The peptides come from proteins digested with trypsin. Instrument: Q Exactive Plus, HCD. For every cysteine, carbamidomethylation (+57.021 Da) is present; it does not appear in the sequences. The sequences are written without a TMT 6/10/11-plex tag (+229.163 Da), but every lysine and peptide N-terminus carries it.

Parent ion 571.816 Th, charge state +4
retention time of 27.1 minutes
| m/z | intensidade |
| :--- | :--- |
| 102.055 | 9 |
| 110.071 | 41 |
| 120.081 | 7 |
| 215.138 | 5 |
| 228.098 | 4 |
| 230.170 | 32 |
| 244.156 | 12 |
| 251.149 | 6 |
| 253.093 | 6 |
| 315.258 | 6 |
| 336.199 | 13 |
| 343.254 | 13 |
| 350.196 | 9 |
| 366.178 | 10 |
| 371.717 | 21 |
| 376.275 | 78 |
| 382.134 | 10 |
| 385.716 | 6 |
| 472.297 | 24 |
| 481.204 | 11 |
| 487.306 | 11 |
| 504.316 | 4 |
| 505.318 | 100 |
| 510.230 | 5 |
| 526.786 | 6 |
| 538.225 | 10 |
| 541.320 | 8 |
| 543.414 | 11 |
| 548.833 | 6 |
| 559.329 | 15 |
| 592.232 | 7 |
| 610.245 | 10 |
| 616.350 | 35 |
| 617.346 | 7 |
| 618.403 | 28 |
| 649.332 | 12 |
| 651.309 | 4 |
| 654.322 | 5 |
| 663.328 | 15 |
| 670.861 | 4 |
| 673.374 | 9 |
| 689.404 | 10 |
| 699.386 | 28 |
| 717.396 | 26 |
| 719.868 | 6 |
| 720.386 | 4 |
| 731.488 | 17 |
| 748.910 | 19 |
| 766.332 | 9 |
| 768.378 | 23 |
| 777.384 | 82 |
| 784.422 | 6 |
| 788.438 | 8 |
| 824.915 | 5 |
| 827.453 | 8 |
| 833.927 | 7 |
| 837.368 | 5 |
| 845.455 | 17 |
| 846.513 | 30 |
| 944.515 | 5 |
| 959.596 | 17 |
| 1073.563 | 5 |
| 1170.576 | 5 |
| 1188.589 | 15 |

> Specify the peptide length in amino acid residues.
The peptide has 17 residues.

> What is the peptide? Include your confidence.
LESGTAGVEDHLDLLEK
Est. probability: 99%
Could also be: nothing close

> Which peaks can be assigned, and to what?
ion	m/z
y_1	376.275
y_2	505.318
y_3	618.403
y_4	731.488
y_5	846.513
y_6	959.596
y_7^2	548.833
y_9^2	670.861
y_11^2	748.910
y_12^2	784.422
b_1	343.254
b_2	472.297
b_3	559.329
b_4	616.350
b_5	717.396
b_6	788.438
b_7	845.455
b_8	944.515
b_9	1073.563
b_10	1188.589
b_11^2	663.328
b_12^2	719.868
b_13^2	777.384
b_14^2	833.927
y_2-18	487.306
y_2-18^2	244.156
b_3-18	541.320
b_5-18	699.386
b_10-18	1170.576
b_11-18^2	654.322
b_13-18^2	768.378
b_14-18^2	824.915
a_1	315.258
a_5	689.404
int HL	251.149
int DH	253.093
int DHL	366.178
int EDH	382.134
int VEDH	481.204
imm. E	102.055
imm. H	110.071
tag ion	230.170

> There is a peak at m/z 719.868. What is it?
m/z 719.868 is labelled b_12^2, which refers to the first 12 residues (LESGTAGVEDHL), charge 2+.

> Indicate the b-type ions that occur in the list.
b1, b2, b3, b4, b5, b6, b7, b8, b9, b10, b11, b12, b13 and b14.

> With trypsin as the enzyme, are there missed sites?
Count: 0.

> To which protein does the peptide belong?
Apolipoprotein A-IV (apoAIV, O93601), residues 332 to 348 (not unique: other genes encoding it, 1).